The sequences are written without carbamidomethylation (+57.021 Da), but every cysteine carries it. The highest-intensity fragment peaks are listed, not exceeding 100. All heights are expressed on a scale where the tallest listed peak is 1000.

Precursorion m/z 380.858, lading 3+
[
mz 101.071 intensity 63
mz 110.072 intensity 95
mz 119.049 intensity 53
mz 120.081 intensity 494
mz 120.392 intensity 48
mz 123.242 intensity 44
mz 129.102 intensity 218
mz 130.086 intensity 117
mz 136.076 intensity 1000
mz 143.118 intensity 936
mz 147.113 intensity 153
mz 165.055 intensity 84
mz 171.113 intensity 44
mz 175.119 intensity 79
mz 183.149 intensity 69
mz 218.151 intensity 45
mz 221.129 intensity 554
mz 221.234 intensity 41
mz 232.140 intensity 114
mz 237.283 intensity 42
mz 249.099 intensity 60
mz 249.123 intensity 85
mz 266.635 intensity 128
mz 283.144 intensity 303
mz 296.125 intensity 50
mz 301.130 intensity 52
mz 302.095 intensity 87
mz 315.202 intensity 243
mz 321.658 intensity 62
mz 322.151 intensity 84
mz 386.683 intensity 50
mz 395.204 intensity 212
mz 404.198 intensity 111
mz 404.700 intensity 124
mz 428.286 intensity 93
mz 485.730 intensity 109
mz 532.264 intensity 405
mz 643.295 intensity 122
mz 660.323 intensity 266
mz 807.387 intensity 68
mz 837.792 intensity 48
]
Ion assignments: [(136.08, "Imm-Y"), (143.12, "a2"), (120.08, "Imm-F"), (532.26, "y4"), (660.32, "y5"), (395.20, "y3"), (266.64, "y4²⁺"), (643.30, "y5-NH3"), (232.14, "y2"), (404.20, "y6²⁺"), (485.73, "y7²⁺"), (110.07, "Imm-H"), (322.15, "y5-NH3²⁺"), (175.12, "y1"), (807.39, "y6"), (101.07, "Imm-Q"), (301.13, "int(HY)"), (171.11, "b2")]
Candidate sequences:
  GIYFQHYGR | firm
Elemental formula: C54H73N15O13
Cleavages seen: 7 of 8
Residues whose order the peaks leave open: G1-I2

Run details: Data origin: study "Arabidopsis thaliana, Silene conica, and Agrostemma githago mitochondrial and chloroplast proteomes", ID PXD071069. Sample conditions: organism: Arabidopsis thaliana; strain: Col-0; material: purified chloroplasts from rosette leaves; time: about 9 weeks after sowing; medium: potting mix, short day (10 h light); extract: PreOmics iST lysis, S-trap tryptic digest. Proteolytic enzyme: trypsin. Fragment spectra were generated by HCD and measured on Q Exactive HF.